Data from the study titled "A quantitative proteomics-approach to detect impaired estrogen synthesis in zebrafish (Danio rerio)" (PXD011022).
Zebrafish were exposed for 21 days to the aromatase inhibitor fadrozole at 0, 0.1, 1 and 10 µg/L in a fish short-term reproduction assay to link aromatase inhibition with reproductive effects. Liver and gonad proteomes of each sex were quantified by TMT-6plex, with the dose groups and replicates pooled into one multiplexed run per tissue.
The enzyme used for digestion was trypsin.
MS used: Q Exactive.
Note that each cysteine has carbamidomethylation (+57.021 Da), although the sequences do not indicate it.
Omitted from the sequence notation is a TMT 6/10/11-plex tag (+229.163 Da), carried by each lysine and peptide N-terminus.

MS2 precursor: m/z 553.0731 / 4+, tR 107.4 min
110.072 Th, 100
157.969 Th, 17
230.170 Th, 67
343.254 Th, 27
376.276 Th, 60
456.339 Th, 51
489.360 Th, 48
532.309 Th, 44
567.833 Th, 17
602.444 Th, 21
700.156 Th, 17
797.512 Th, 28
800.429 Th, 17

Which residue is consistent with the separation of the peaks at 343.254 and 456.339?
Observed 113.085, residue mass 113.084, matched to leucine or isoleucine (L/I).

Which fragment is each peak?
  376.276 y1+ +K
  489.360 y2+ +L
  602.444 y3+ +L
  343.254 b1+ +L
  456.339 b2+ +I
  797.512 b5+ +PPF
  532.309 b7++ +HE
  567.833 b8++ +A
  110.072 imm H
  230.170 whole tag

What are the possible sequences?
LIPPFHEAMNDLLLK
Est. probability: 0.99

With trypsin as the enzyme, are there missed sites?
There are none.

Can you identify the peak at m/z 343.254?
The ion b1+ gives the peak at m/z 343.254; it corresponds to the first residue (L), charge 1+.

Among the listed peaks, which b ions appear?
b1, b2, b5, b7 and b8.